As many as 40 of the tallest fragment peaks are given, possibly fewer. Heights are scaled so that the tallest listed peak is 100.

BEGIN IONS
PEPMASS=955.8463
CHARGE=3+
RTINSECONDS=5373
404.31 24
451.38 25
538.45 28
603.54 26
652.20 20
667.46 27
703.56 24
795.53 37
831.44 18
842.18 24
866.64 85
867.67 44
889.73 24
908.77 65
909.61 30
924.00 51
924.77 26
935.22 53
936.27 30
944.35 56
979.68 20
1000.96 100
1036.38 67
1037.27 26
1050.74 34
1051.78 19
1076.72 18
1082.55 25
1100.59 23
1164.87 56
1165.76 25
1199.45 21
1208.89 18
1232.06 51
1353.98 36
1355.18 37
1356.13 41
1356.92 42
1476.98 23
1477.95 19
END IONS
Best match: (tmtpro)-VWIMQNETGISHDAIAQESK(tmtpro)
Estimated confidence: high, 99%
Modified residues: a TMTpro tag on the N-terminus and a TMTpro tag on K20
Molecular formula: C113[13C]14H203N29[15N]4O39S
Theoretical neutral mass: 2864.4988 Da
Intensity explained: 71%
Assigned peaks: 404.31: b(1), 451.38: y(1), 538.45: y(2), 603.54: b(7)(2+), 652.20: y(9)(2+), 667.46: y(3), 703.56: b(3), 795.53: y(4), 831.44: y(13)(2+), 842.18: b(12)-H2O(2+), 866.64: y(5), 867.67: y(5) M+1, 908.77: b(13)(2+), 935.22: b(14)-H2O(2+), 944.35: b(14)(2+), 979.68: y(6), 1000.96: b(15)(2+), 1036.38: b(16)(2+), 1050.74: y(7), 1051.78: y(7) M+1, 1076.72: b(6), 1164.87: b(18)(2+), 1165.76: y(8), 1199.45: b(19)-H2O(2+), 1232.06: y(19)(2+), 1476.98: b(10), 1477.95: b(10) M+1

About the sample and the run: Species: Homo sapiens. The sample: strain: Ramos; material: cells. Peptides were generated by digestion with trypsin. Peptides were fragmented with CID. Fragment masses are of low resolution, good to about 0.5 m/z.